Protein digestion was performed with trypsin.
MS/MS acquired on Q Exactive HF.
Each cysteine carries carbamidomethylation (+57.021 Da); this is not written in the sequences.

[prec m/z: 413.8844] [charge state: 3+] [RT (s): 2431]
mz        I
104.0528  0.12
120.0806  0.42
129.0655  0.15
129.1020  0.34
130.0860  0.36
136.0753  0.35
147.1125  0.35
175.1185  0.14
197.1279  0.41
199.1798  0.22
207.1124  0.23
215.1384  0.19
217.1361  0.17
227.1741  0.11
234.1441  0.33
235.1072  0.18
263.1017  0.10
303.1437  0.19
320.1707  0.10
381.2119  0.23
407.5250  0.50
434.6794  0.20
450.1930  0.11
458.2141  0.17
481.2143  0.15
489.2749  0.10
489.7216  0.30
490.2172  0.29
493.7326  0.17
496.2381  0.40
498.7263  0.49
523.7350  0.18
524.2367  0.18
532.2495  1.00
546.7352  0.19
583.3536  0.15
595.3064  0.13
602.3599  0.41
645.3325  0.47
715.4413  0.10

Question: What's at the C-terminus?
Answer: K = lysine.

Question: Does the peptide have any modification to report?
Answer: No reportable modification.

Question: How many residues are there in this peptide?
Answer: It has 10 residues.

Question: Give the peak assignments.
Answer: y1 at 147.1125 | y2 at 234.1441 | y3 at 381.2119 | y4 at 496.2381 | y5 at 595.3064 | b2 at 320.1707 | b4 at 532.2495 | b5 at 645.3325 | y1-H2O at 129.1020 | y1-NH3 at 130.0860 | b2-NH3 at 303.1437 | internal FS-CO at 207.1124 | internal FS at 235.1072 | internal DF at 263.1017 | Imm-F at 120.0806 | Imm-Y at 136.0753

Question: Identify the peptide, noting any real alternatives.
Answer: YRPDLVDFSK
Reliability: very high
Other possibilities: none

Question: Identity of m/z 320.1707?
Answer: m/z 320.1707, ion b2, the first 2 residues (YR), charge 1+.

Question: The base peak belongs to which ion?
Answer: m/z 532.2495 is assigned as b4, that is, the first 4 residues (YRPD), charge 1+.

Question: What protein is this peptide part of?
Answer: Nesprin-1-like (LOC116308019, A0A6P8J3K3, Actinia tenebrosa), residues 198 to 207.

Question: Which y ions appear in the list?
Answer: y1, y2, y3, y4 and y5.